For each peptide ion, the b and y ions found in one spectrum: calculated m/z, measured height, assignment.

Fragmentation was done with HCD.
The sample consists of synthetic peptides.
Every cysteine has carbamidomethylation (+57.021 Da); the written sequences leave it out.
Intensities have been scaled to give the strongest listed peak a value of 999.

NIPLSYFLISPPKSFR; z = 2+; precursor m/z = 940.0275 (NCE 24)
175.119 10 y1
228.134 40 b2
325.187 10 b3
409.219 20 y3
438.271 20 b4
688.366 20 b6
721.396 50 y12^2
731.420 260 y6
818.452 230 y7
826.464 999 y14^2
835.435 40 b7
931.536 230 y8
948.519 60 b8
1044.620 90 y9
1061.603 50 b9
1148.635 70 b10
1191.688 80 y10
1354.752 40 y11
1441.784 40 y12
1651.921 90 y14

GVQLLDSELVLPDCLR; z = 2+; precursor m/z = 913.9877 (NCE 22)
175.119 20 y1
285.156 80 b3
398.240 90 b4
448.234 10 y3
511.324 100 b5
563.261 10 y4
626.351 50 b6
660.313 999 y5
713.383 30 b7
773.397 629 y6
835.943 40 y14^2
842.425 90 b8
872.466 220 y7
955.509 180 b9
985.550 150 y8
1054.578 410 b10
1114.593 50 y9
1167.662 390 b11
1201.625 100 y10
1316.651 200 y11
1429.736 80 y12
1542.820 40 y13

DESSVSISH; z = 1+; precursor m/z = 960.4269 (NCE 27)
156.077 350 y1
243.109 999 y2
245.077 90 b2
332.109 100 b3
356.193 290 y3
419.141 120 b4
443.225 829 y4
518.209 140 b5
542.293 130 y5
605.241 270 b6
629.325 120 y6
716.357 200 y7
718.325 70 b7
805.357 120 b8
845.400 120 y8

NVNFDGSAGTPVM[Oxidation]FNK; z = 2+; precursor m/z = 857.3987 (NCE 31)
147.113 70 y1
214.119 839 b2
261.156 170 y2
328.162 490 b3
408.224 220 y3
475.230 140 b4
555.260 360 y4
590.257 40 b5
647.278 30 b6
654.328 30 y5
751.381 999 y6
805.348 30 b8
852.428 130 y7
862.369 10 b9
909.450 480 y8
963.417 40 b10
980.487 290 y9
1067.519 140 y10
1124.541 350 y11
1239.567 340 y12
1386.636 150 y13
1500.679 130 y14